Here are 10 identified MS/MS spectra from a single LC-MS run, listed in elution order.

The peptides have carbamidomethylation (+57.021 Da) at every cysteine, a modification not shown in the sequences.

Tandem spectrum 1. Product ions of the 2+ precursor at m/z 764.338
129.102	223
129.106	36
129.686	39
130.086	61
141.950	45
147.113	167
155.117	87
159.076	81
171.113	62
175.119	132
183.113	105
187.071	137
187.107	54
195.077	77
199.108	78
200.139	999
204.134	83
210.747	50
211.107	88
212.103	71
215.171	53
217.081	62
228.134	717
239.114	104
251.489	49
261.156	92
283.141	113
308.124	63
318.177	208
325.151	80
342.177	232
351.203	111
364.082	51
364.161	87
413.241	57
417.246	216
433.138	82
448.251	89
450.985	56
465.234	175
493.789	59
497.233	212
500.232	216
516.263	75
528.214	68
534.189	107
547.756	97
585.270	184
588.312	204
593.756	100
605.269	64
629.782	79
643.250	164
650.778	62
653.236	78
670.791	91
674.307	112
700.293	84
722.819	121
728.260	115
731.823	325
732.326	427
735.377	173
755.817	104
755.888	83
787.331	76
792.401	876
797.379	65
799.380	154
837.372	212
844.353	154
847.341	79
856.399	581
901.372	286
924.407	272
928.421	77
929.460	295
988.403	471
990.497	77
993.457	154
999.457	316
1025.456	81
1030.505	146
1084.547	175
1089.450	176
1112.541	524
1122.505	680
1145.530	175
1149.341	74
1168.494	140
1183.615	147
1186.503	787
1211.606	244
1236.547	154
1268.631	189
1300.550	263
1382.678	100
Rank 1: NINPTSGGSDSM[+15.9949]FGK
Confidence in the match: 99%
Modified residues: oxidation on M12; Elemental formula: C62H98N18O25S; Calculated monoisotopic mass: 1526.6671 Da; Matched intensity: 41%; Protein: Putative tail fiber protein gp53-like C-terminal domain-containing protein (Fjoh_2057, A5FI81)
Marked peaks: 200.139 (a2), 1186.503 (y12), 228.134 (b2), 1122.505 (y12-CH4SO), 988.403 (y10), 901.372 (y9), 924.407 (y10-CH4SO), 1300.550 (y13), 342.177 (b3), 129.102 (y1-H2O), 837.372 (y9-CH4SO), 585.270 (y5), 1089.450 (y11), 147.113 (y1), 1236.547 (y13-CH4SO), 844.353 (y8), 1168.494 (y12-H2O), 351.203 (y3), 593.756 (y12^2+), 211.107 (b2-NH3), 700.293 (y6), 204.134 (y2), 1025.456 (y11-CH4SO), 325.151 (b3-NH3), 787.331 (y7), 650.778 (y13^2+), 130.086 (y1-NH3), 187.107 (y2-NH3)
Apparently also in the isolation window: DAMDTHGFGM[+15.9949]SSVR, charge 2, m/z 763.82; its peaks: 175.119 (y1), 187.071 (b2), 433.138 (b4), 448.251 (y4), 534.189 (b5), 799.380 (y7), 856.399 (y8), 993.457 (y9)

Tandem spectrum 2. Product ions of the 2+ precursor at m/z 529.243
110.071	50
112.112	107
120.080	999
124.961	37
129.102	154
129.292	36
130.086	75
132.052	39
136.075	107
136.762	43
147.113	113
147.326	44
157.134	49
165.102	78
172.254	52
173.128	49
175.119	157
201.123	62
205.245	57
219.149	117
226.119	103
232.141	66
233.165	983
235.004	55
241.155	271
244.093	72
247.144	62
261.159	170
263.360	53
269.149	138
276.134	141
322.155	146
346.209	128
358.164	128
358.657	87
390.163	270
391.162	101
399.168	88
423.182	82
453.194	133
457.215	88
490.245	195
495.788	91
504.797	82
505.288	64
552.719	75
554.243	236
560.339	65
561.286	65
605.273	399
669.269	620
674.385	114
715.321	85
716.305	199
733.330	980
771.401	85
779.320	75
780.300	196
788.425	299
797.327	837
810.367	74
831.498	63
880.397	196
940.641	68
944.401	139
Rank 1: LFQDTMM[+15.9949]R
Confidence in the match: 90%
Competing matches: LFQDTM[+15.9949]MR (confidence 10%)
These differ only in where the modification sits.
Modified residues: oxidation on M7; Elemental formula: C44H72N12O14S2; Calculated monoisotopic mass: 1056.4732 Da; Matched intensity: 64%; Protein: 3-hydroxyacyl-CoA dehydrogenase, NAD-binding (Fjoh_4753, A5FAL7)
Marked peaks (best match): 120.080 (Imm-F), 233.165 (a2), 733.330 (y6-CH4SO), 797.327 (y6), 669.269 (y5), 605.273 (y5-CH4SO), 390.163 (y6-H2O^2+), 554.243 (y4), 880.397 (y7-CH4SO), 780.300 (y6-NH3), 490.245 (y4-CH4SO), 261.159 (b2), 175.119 (y1), 322.155 (y2), 276.134 (internal FQ), 944.401 (y7), 453.194 (y3), 391.162 (internal FQD), 399.168 (y6^2+), 779.320 (y6-H2O), 244.093 (internal QD)

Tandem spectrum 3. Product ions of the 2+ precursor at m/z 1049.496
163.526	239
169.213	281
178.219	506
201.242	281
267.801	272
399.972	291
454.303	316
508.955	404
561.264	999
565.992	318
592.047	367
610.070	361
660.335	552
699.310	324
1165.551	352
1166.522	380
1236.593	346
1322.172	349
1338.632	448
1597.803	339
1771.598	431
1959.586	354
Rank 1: NSNANFLTANEYVVGGADNK
Confidence in the match: 90%
Modified residues: none; Elemental formula: C89H136N26O33; Calculated monoisotopic mass: 2096.9763 Da; Matched intensity: 30%; Protein: Melibiase A (Fjoh_4436, A5FBH3)
Marked peaks: 561.264 (y6), 660.335 (y7), 1165.551 (y11), 1236.593 (y12), 1597.803 (y15)

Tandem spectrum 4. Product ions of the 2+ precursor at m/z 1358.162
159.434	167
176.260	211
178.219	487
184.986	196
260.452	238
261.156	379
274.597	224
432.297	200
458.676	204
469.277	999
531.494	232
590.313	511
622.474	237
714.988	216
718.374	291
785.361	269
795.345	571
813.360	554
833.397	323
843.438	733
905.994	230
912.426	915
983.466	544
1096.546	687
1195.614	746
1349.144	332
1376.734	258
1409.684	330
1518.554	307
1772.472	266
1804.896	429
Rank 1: ELSCVSHVALVVDESGSLDQSEINK
Confidence in the match: 90%
Modified residues: only the fixed ones; Elemental formula: C113H187N31O44S; Calculated monoisotopic mass: 2714.3069 Da; Matched intensity: 50%; Protein: PKD domain containing protein (Fjoh_0604, A5FMD4)
Marked peaks: 912.426 (b8), 1195.614 (b11), 1096.546 (b10), 795.345 (b7-H2O), 813.360 (b7), 983.466 (b9), 590.313 (y5), 261.156 (y2), 1349.144 (precursor-H2O^2+), 833.397 (y7), 718.374 (y6), 785.361 (a7)

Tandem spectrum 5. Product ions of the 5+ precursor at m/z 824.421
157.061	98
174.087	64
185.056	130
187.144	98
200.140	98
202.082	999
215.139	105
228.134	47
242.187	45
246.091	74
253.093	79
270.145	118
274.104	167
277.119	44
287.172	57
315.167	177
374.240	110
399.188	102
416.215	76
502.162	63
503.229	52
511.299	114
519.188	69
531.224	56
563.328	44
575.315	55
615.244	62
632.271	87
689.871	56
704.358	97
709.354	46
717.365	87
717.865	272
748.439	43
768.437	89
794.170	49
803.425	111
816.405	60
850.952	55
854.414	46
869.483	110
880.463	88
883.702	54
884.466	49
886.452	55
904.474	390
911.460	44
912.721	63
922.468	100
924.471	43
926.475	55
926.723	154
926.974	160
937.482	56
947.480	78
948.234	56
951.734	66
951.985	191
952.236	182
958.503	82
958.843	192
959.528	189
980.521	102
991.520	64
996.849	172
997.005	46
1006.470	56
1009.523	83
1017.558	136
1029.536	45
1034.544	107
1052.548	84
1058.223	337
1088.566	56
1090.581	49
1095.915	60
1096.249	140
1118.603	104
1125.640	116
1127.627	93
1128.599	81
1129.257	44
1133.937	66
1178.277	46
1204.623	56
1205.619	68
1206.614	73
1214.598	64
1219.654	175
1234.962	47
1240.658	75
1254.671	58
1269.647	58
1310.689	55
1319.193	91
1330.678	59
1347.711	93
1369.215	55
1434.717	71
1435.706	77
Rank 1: SNITGDMNIAIDHVEGELTNRAIYLHDKQTGTVHNLK
Confidence in the match: 90%
Modified residues: none; Elemental formula: C176H285N53O59S; Calculated monoisotopic mass: 4117.0651 Da; Matched intensity: 40%; Protein: T9SS type A sorting domain-containing protein (Fjoh_3108, A5FF99)
Marked peaks: 202.082 (b2), 1058.223 (y28^3+), 958.843 (y25^3+ isotope), 315.167 (b3), 996.849 (y26^3+), 274.104 (internal TGD), 1096.249 (y29^3+ isotope), 185.056 (b2-NH3), 1125.640 (y10), 511.299 (y4), 869.483 (y8), 374.240 (y3), 1034.544 (y27^3+), 980.521 (y9-NH3), 399.188 (b4-NH3), 1319.193 (y23^2+), 768.437 (y7), 958.503 (y25^3+), 416.215 (b4), 1240.658 (y11), 1133.937 (y30^3+), 174.087 (a2), 1095.915 (y29^3+), 1254.671 (y22^2+), 287.172 (a3), 1310.689 (y23-NH3^2+), 1234.962 (y33^3+), 242.187 (y2-H2O), 563.328 (y10^2+)

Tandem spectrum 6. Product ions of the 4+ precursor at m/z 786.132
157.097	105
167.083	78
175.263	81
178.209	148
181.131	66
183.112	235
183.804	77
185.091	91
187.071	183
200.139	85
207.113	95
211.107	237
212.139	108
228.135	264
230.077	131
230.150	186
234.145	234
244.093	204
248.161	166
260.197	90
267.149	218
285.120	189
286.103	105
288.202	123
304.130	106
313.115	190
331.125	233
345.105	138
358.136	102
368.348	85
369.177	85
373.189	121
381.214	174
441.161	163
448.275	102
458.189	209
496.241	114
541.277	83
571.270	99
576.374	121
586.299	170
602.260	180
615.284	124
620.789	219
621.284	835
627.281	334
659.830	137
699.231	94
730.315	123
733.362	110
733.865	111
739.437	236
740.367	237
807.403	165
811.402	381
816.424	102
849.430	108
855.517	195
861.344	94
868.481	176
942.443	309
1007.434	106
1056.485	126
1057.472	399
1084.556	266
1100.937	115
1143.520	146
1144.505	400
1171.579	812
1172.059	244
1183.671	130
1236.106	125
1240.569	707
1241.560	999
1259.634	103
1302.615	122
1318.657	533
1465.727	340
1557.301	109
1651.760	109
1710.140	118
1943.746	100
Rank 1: LNDDLTKPFQNDQFFFSSEEYKTVTK
Confidence in the match: 90%
Modified residues: none; Elemental formula: C143H209N33O47; Calculated monoisotopic mass: 3140.4979 Da; Matched intensity: 32%; Protein: Hypothetical lipoprotein (Fjoh_0823, A5FLQ8)
Marked peaks: 1171.579 (y10), 1318.657 (y11), 1465.727 (y12), 1084.556 (y9), 228.135 (b2), 211.107 (b2-NH3), 739.437 (y6), 458.189 (b4), 230.150 (y2-H2O), 602.260 (internal PFQND), 868.481 (y7), 586.299 (y10^2+), 248.161 (y2), 441.161 (b4-NH3), 345.105 (internal NDD), 659.830 (y11^2+), 730.315 (internal PFQNDQ), 576.374 (y5), 373.189 (internal PFQ), 733.865 (y12^2+ isotope), 733.362 (y12^2+), 358.136 (internal QND), 448.275 (y4), 571.270 (b5), 200.139 (a2)

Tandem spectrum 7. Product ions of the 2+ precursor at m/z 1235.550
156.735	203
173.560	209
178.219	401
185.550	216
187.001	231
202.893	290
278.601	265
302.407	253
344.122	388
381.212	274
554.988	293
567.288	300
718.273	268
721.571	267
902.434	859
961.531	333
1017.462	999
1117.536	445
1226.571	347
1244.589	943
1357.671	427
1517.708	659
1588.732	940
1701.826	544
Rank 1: FDNNDYLACIQVDNVEEANAR
Confidence in the match: 90%
Modified residues: only the fixed ones; Elemental formula: C103H156N30O39S; Calculated monoisotopic mass: 2469.0867 Da; Matched intensity: 59%; Protein: Secretion system C-terminal sorting domain-containing protein (Fjoh_1188, A5FKP5)
Marked peaks: 1017.462 (y9), 1244.589 (y11), 1588.732 (y14), 902.434 (y8), 1517.708 (y13), 1701.826 (y15), 1357.671 (y12), 344.122 (internal DNN), 1226.571 (y11-H2O)

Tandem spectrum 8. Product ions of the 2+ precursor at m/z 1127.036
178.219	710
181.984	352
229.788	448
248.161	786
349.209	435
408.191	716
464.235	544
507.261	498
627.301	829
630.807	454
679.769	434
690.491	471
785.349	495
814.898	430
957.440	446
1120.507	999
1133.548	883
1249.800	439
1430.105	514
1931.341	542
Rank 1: KTGFFNDFYPFYVYDTTK
Confidence in the match: 90%
Modified residues: none; Elemental formula: C111H145N21O30; Calculated monoisotopic mass: 2252.0466 Da; Matched intensity: 58%; Protein: Uncharacterized protein (Fjoh_0601, A5FMD1)
Marked peaks: 1120.507 (b9), 1133.548 (y9), 627.301 (y5), 248.161 (y2), 408.191 (internal FYP), 464.235 (y4), 507.261 (internal PFYV), 785.349 (internal PFYVYD), 957.440 (b8), 349.209 (y3)

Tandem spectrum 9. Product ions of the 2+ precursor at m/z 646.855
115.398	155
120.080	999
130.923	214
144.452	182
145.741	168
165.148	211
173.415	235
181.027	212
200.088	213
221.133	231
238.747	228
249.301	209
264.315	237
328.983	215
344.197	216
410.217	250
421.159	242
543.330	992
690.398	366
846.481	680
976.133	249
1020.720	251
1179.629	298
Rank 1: IGFEGVFPIWK
Confidence in the match: 90%
Modified residues: none; Elemental formula: C66H93N13O14; Calculated monoisotopic mass: 1291.6965 Da; Matched intensity: 49%; Protein: ATP binding protein (Fjoh_2929, A5FFR4)
Marked peaks: 120.080 (Imm-F), 543.330 (y4), 846.481 (y7), 690.398 (y5), 1179.629 (y10), 344.197 (internal VFP)

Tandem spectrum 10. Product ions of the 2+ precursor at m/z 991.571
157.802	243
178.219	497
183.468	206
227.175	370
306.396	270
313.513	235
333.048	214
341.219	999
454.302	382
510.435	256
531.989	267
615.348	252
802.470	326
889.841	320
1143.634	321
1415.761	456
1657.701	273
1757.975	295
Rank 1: LLNLIGNTPLMETVNLVK
Confidence in the match: 90%
Modified residues: none; Elemental formula: C89H156N22O26S; Calculated monoisotopic mass: 1981.1282 Da; Matched intensity: 46%; Protein: Cysteine synthase (cysM, A5FGY3)
Marked peaks: 341.219 (b3), 1415.761 (y13), 454.302 (b4), 227.175 (b2), 802.470 (y7), 1143.634 (y10)

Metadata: Organism(s): Flavobacterium johnsoniae UW101. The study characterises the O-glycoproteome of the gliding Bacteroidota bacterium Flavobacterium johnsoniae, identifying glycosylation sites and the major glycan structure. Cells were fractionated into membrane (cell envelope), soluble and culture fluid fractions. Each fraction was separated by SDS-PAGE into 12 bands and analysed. Sample conditions: strain: UW101; extract: SDS-PAGE gel bands, trypsin digest. The enzyme used for digestion was trypsin. For these measurements the instrument was Orbitrap Fusion Lumos.